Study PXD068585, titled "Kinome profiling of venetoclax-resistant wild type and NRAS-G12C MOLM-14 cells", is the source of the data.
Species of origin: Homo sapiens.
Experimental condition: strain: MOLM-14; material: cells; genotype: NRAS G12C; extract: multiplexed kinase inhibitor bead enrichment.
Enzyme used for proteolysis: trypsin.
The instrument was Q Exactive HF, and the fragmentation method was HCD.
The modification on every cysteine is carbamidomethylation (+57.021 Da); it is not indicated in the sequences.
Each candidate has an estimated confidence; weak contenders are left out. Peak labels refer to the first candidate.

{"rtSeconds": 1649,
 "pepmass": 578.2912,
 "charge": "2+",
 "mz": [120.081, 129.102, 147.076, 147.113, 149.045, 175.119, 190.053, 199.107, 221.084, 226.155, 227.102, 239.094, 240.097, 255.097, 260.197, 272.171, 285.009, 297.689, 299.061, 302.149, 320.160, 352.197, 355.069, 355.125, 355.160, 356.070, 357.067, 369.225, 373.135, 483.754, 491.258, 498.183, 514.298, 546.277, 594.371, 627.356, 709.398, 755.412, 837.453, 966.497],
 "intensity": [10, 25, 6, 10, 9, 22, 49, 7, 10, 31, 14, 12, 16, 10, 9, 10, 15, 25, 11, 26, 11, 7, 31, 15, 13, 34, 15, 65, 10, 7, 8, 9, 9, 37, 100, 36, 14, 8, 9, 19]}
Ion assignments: 175.119 y1 +R | 627.356 y6 | 755.412 y7 +Q | 491.258 y9++ +PE | 147.076 a2
Rank 1: SSPEQPIGQGR, very likely
Modifications: none
Elemental formula: C47H78N16O18
Bonds covered: 4 of 10
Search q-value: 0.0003
Protein match: Integrator complex subunit 1 (INTS1, Q8N201)
Species: Homo sapiens
Order not fixed by the main ion series: P3-E4, P6-G10